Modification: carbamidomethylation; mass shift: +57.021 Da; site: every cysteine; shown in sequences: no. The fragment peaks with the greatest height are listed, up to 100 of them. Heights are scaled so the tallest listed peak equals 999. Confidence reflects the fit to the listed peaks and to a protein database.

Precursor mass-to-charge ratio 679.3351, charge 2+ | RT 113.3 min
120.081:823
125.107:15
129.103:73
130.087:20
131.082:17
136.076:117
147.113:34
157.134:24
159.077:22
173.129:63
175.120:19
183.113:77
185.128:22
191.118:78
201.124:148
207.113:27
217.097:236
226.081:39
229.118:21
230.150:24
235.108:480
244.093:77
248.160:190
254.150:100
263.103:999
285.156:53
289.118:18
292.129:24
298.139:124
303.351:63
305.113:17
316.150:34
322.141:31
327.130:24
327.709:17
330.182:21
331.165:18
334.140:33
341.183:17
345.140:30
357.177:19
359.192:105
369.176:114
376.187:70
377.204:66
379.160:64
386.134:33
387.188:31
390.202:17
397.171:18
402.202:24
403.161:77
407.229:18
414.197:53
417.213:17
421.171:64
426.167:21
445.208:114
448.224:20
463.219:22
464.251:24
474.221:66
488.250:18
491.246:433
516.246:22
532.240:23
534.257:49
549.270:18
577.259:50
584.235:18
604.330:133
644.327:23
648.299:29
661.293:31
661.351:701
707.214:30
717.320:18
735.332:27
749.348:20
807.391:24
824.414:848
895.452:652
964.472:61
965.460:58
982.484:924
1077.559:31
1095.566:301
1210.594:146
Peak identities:
263.103,b2
982.484,y9
824.414,y7
120.081,Imm-F
661.351,y6
895.452,y8
235.108,a2
491.246,y4
1095.566,y10
248.160,y2
201.124,LS internal
1210.594,y11
604.330,y5
298.139,DLS-18 internal
136.076,Imm-Y
445.208,b4-18
359.192,y3-18
244.093,NE internal
183.113,LS-18 internal
129.103,y1-18
376.187,b3
474.221,y4-17
377.204,y3
379.160,SAYG internal
173.129,LS-28 internal
964.472,y9-18
965.460,y9-17
285.156,GIN internal
414.197,GINE internal
534.257,b5
226.081,NE-18 internal
147.113,y1
316.150,DLS internal
1077.559,y10-18
387.188,DLSA internal
322.141,SAY internal
345.140,NET internal
292.129,AYG internal
327.130,NET-18 internal
230.150,y2-18
807.391,y7-17
644.327,y6-17
516.246,b5-18
159.077,SA internal
463.219,b4
229.118,DL internal
130.087,y1-17
357.177,INE internal
131.082,SA-28 internal
Rank 1: FDLSAYGINETK
Certainty: near certain
Formula: C61H92N14O21
Backbone bonds with an ion: 11 of 11
Source protein: HDOD domain-containing protein (NAMH_1260, B9L5L5)

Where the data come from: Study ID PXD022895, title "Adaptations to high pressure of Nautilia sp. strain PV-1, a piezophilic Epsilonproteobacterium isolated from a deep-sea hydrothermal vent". This sample is of Nautilia sp. PV-1 origin. The study examines how hydrostatic pressure affects protein expression in a piezophilic, thermophilic, chemolithoautotrophic deep-sea vent bacterium. Cells were grown in a high-pressure continuous culture at high pressure (20 MPa) and low pressure, and in low-pressure batch culture, and compared by label-free spectral-counting proteomics with two biological and two technical replicates. For digestion, trypsin was used. The mass spectrometer used for acquisition was Q Exactive HF.